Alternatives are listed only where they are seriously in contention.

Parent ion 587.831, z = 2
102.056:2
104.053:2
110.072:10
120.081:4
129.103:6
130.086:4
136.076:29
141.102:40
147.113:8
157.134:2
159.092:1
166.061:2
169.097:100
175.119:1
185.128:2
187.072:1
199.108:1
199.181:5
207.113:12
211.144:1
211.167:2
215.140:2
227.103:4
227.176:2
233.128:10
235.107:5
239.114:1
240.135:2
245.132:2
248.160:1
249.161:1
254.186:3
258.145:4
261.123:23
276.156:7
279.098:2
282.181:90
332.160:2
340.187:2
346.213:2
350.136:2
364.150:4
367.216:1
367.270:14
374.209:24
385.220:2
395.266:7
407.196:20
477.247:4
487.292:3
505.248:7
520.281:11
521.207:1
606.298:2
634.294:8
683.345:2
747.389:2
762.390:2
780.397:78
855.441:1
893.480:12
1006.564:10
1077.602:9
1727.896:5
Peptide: PALIPYIMEK (prob. 0.99)
Modifications: none
Molecular formula: C56H91N11O14S
Monoisotopic mass: 1173.6468 Da
Explained intensity: 87%
Bond coverage: 9 of 9
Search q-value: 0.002
Precursor neutral mass: 1173.647 Da
Cleavage: one end was not made by the enzyme
Order not shown by the fragments: none
Fragment ions: 147.11 = y1 +K; 276.16 = y2 +E; 407.20 = y3 +M; 520.28 = y4 +I; 683.35 = y5 +Y; 780.40 = y6 +P; 893.48 = y7 +I; 1006.56 = y8 +L; 1077.60 = y9 +A; 169.10 = b2 +PA; 282.18 = b3 +L; 395.27 = b4 +I; 129.10 = y1-H2O; 130.09 = y1-NH3; 258.15 = y2-H2O; 762.39 = y6-H2O; 141.10 = a2; 254.19 = a3; 367.27 = a4; 157.13 = internal AL-CO; 185.13 = internal AL; 199.18 = internal LI-CO; 211.14 = internal IP; 227.18 = internal LI; 233.13 = internal PY-CO; 245.13 = internal IM; 261.12 = internal PY; 374.21 = internal IPY; 487.29 = internal LIPY; 505.25 = internal PYIM; 634.29 = internal PYIME; 102.06 = imm(E); 104.05 = imm(M); 136.08 = imm(Y)

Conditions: Sample organism: Bacillus subtilis subsp. subtilis str. 168. The study maps protein–protein interactions in Bacillus subtilis by combining in-cell crosslinking MS, co-fractionation MS and AlphaFold-Multimer structure prediction. In this co-fractionation dataset, lysates of cells crosslinked in vivo with DSSO and of untreated cells (three replicates each) were separated by size exclusion chromatography and fractions analysed by label-free LC-MS/MS to compare co-elution profiles. Experimental condition: strain: 168. The proteins were cleaved with trypsin. The mass spectrometer used for acquisition was Q Exactive.